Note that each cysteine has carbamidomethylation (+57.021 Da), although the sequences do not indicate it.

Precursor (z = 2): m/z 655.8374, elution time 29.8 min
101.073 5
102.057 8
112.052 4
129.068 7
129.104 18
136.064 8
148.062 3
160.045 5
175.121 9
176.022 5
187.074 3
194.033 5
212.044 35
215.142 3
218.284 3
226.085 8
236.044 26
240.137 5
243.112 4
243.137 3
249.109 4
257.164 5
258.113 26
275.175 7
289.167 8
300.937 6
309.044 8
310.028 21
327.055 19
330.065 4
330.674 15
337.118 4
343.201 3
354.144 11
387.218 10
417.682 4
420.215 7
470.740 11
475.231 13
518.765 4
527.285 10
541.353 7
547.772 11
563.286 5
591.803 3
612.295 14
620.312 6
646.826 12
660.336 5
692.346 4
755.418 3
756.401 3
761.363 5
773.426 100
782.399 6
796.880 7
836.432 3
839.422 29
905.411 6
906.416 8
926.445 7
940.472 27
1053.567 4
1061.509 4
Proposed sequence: AGELTGGLHGENR
Probability: 99%
Not ruled out: n/a
Modifications: none; Error: +17.4 ppm; Explained intensity: 33%; Cleavages seen: 10 of 12; Protein: Flavocytochrome c (RAK27_07835, A0AAW9K2B2); Position in protein: 470-482; Species: Carnobacterium maltaromaticum; Stretches of unproven order: G7-L8, G10-E11
Assigned peaks:
ion	m/z
y1	175.121
y2	289.167
y4	475.231
y5	612.295
y7	782.399
y8	839.422
y8++	420.215
y9	940.472
y9++	470.740
y10	1053.567
y10++	527.285
y11++	591.803
y12++	620.312
b2	129.068
b3	258.113
b9	836.432
y10-NH3++	518.765
a2	101.073
precursor-H2O++	646.826
E immonium	102.057

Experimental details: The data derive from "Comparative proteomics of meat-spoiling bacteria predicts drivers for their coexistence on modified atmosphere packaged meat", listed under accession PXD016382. Conditions of this sample: material: bacterial cells; medium: meat simulation medium; time: exponential growth phase. The digest was prepared with trypsin. Fragmentation: HCD; instrument: Q Exactive HF-X.